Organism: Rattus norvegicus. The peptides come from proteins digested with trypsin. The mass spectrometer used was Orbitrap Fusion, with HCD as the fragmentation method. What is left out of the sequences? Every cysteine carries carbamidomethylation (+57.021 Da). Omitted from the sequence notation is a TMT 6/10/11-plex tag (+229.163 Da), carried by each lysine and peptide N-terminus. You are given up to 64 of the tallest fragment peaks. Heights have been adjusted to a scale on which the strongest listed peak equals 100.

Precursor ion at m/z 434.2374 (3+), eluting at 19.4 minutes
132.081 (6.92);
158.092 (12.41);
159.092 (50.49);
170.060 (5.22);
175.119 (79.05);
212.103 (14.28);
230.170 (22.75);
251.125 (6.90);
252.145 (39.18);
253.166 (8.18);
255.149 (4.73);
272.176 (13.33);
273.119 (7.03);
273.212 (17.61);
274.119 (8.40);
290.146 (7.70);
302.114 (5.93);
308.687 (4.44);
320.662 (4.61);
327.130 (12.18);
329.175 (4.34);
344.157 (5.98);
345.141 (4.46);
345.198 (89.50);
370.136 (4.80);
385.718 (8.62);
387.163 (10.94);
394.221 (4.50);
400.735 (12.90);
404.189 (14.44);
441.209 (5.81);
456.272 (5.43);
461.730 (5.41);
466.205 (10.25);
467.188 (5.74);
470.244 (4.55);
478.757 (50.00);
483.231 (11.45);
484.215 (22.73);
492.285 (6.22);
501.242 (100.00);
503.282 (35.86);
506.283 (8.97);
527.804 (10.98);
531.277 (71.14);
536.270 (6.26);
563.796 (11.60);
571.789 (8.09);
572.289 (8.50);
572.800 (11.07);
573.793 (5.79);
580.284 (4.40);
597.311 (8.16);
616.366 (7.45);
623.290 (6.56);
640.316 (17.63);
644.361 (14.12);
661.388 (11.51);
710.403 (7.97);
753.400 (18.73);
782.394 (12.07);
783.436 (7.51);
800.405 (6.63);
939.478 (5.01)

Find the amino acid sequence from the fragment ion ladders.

With a charge of 3+, the precursor at m/z 434.2374 amounts to 1299.690 Da as a neutral molecule.

y fragments, read from the C-terminus, starting with one water and one proton (19.018):
y1 175.119: +156.101 = R
y2 290.146: +115.027 = D
y3 404.189: +114.043 = N
y4 501.242: +97.053 = P
Interval from the last y ion to the full peptide (MH+): 799.46 = a gap, left open

The b ions, taken from the N-terminus, build up from a proton (1.007):
b1 345.198: +344.191 = D with the terminal +229.16
b2 531.277: +186.079 = W
b3 644.361: +113.084 = L/I

Given the precursor mass, the b ion at 644.361 and the y ion at 501.242 break bonds that are 156.10 apart: R

Match: DWIRPNDR, calculated mass 1299.689 Da. Telling L from I takes more than these masses.

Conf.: 99%
Fragment ions: y(1)-NH3 = 158.092; imm W = 159.092; y(1) = 175.119; internal PN = 212.103; whole tag = 230.170; y(4)++ = 251.125; y(2)-NH3 = 273.119; y(2) = 290.146; y(5)-NH3++ = 320.662; internal PND = 327.130; y(5)++ = 329.175; b(1) = 345.198; y(6)++ = 385.718; y(3)-NH3 = 387.163; b(4)++ = 400.735; y(3) = 404.189; internal WIR = 456.272; y(7)-NH3++ = 470.244; y(7)++ = 478.757; y(4)-H2O = 483.231; y(4)-NH3 = 484.215; y(4) = 501.242; a(2) = 503.282; b(6)++ = 506.283; b(2) = 531.277; b(7)++ = 563.796; a(3) = 616.366; y(5)-NH3 = 640.316; b(3) = 644.361; y(6)-NH3 = 753.400; b(4)-NH3 = 783.436; y(7)-NH3 = 939.478